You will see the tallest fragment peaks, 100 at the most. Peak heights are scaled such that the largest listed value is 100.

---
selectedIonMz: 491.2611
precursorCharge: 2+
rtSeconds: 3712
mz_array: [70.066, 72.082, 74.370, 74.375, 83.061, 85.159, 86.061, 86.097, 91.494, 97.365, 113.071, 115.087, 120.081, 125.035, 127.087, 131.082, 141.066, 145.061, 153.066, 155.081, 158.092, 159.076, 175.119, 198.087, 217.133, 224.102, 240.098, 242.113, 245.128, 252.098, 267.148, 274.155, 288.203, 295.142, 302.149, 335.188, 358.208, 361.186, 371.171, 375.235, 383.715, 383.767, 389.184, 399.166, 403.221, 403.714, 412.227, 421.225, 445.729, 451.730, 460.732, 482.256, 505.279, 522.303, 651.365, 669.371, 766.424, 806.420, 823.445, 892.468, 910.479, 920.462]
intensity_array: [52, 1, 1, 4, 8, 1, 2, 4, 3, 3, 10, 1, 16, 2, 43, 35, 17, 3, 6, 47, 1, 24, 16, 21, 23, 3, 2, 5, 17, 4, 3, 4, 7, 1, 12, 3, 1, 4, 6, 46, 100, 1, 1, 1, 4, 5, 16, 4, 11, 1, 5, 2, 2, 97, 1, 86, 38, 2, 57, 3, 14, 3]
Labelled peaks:
383.715: y6^2
522.303: y4
669.371: y5
823.445: y7
70.066: Imm-P
155.081: internal GP
375.235: y3
127.087: internal GP-CO
766.424: y6
131.082: a2
159.076: b2
217.133: internal PF-CO
198.087: b3-H2O
141.066: b2-H2O
245.128: internal PF
412.227: y7^2
120.081: Imm-F
175.119: y1
910.479: y8
302.149: internal GPF
288.203: y2
403.714: y7-NH3^2
242.113: internal SGP
403.221: y7-H2O^2
86.097: Imm-L/I
145.061: internal SG
892.468: y8-H2O
224.102: internal SGP-H2O
335.188: y5^2
806.420: y7-NH3
505.279: y4-NH3
482.256: parent-H2O^2
158.092: y1-NH3
389.184: internal SGPF
651.365: y5-H2O
295.142: b4-H2O
358.208: y3-NH3
ID: ASGPFFSLR
Assignment confidence: 99%
PTMs: none
Monoisotopic mass: 980.5080 Da
Explained intensity: 90%
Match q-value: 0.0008
Source protein: ATP synthase subunit b (atpF, A1B616)
Species: Paracoccus denitrificans

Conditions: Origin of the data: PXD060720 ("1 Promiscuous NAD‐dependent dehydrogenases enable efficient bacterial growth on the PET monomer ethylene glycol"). This one is from Paracoccus denitrificans SD1. Sample details: material: cells. Protein cleavage by trypsin. Which instrument and fragmentation? Orbitrap Exploris 480 and HCD.